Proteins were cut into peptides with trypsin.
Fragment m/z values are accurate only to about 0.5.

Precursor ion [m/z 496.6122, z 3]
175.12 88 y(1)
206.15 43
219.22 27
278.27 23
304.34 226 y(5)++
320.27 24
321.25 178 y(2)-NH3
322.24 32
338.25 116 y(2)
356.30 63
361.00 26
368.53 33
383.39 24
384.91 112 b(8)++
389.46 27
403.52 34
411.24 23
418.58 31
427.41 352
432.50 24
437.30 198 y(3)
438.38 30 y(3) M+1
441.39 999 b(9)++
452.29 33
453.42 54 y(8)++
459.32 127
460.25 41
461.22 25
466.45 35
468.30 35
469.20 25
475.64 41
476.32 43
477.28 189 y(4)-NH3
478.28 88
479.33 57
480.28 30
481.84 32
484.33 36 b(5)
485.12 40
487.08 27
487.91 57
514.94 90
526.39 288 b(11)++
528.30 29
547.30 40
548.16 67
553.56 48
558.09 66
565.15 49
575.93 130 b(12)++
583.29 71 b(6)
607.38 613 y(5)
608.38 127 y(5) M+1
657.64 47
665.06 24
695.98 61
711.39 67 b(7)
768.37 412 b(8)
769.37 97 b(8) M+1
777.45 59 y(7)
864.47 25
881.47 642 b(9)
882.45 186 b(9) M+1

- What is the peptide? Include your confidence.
  DPATVVQGILGVYR
Chance of being right: 98%

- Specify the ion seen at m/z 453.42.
  It is y(8)++ at m/z 453.42: the last 8 residues (QGILGVYR), charge 2+.

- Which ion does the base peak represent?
  mz=441.39; ion=b(9)++; description=the first 9 residues (DPATVVQGI), charge 2+

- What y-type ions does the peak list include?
  y1, y2, y3, y5, y7 and y8.

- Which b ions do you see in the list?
  b5, b6, b7, b8, b9, b11 and b12.